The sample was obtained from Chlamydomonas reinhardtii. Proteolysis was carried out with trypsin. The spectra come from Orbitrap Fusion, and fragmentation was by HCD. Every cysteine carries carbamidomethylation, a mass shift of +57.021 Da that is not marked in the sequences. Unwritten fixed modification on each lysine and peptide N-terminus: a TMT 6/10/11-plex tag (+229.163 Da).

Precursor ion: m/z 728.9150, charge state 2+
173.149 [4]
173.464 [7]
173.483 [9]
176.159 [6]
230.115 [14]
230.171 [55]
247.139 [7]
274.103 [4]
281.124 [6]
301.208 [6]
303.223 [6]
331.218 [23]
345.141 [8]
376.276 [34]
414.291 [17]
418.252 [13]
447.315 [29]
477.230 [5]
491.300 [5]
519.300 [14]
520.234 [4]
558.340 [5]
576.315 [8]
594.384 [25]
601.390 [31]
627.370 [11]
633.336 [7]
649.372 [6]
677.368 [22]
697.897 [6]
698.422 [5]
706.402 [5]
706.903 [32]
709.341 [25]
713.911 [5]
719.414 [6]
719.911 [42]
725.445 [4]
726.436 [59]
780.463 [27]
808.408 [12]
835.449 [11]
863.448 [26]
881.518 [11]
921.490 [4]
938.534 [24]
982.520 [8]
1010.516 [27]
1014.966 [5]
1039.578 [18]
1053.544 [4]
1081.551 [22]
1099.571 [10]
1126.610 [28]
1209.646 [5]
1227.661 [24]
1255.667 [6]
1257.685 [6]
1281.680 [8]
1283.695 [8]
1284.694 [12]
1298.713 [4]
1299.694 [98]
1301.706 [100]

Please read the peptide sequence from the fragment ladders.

Neutral mass 1455.815 Da (precursor m/z 728.9150, 2+).

The y series is read from the C-terminus and starts from water plus a proton (19.018):
y1 376.276: +357.258 = K(+229.16)
y2 447.315: +71.039 = A
y3 594.384: +147.069 = F
y4 780.463: +186.079 = W
y5 881.518: +101.055 = T
y6 938.534: +57.016 = G
y7 1039.578: +101.044 = T
y8 1126.610: +87.032 = S
Step from the last y ion to MH+: 330.21 = T with the terminal +229.16

b ladder (N-terminus first), start = proton (1.007):
b1 331.218: +330.211 = T with the terminal +229.16
b2 418.252: +87.034 = S
b3 519.300: +101.048 = T
b4 576.315: +57.015 = G
b5 677.368: +101.053 = T
b6 863.448: +186.080 = W
b7 1010.516: +147.068 = F
b8 1081.551: +71.035 = A
Last b ion to MH+ minus water: 357.26 = K(+229.16)

The spectrum matches TSTGTWFAK, whose calculated mass is 1455.813 Da.

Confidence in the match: 99%
Peak identities: cleaved tag 230.171; a1 303.223; b1 331.218; y1 376.276; b2 418.252; y2 447.315; a3 491.300; b3 519.300; b4 576.315; y3 594.384; a5 649.372; b5 677.368; p-H2O^2 719.911; y4 780.463; a6 835.449; b6 863.448; y5 881.518; y6 938.534; a7 982.520; b7 1010.516; y7 1039.578; b8 1081.551; y8 1126.610